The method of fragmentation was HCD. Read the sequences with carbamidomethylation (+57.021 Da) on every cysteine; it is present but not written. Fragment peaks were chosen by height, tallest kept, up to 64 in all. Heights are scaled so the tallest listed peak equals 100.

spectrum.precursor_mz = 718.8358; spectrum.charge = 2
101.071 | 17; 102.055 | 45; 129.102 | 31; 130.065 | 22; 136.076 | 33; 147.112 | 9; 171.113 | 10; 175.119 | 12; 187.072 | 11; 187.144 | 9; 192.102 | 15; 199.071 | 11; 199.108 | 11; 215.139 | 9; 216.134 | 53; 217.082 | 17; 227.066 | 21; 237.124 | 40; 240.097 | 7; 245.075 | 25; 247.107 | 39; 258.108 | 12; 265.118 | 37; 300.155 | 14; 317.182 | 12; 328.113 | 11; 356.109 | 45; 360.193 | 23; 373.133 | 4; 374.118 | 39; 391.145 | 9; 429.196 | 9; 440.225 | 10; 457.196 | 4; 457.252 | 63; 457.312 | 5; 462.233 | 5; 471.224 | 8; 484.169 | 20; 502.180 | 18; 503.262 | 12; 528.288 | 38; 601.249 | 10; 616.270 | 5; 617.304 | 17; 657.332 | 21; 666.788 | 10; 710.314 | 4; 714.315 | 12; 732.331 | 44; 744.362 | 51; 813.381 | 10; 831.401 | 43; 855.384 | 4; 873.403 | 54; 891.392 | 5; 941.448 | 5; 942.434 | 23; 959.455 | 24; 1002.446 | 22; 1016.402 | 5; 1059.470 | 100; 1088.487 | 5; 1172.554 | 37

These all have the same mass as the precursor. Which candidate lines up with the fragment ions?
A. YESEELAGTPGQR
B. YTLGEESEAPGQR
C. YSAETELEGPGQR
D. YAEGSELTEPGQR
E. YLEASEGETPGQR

(B)

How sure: 99%
Assigned peaks: 1059.470 y10; 457.252 y4; 873.403 y8; 744.362 y7; 102.055 imm. E; 237.124 a2; 247.107 b2-H2O; 528.288 y5; 265.118 b2; 1172.554 y11; 136.076 imm. Y; 360.193 y3; 1002.446 y9; 657.332 y6; 217.082 internal-ES; 101.071 imm. Q; 300.155 internal-LGE; 175.119 y1; 199.071 internal-ES-H2O; 187.072 internal-GE; 171.113 internal-LG; 440.225 y4-NH3; 215.139 internal-TL; 187.144 internal-TL-CO; 429.196 internal-LGEE; 710.314 parent-NH3++; 855.384 y8-H2O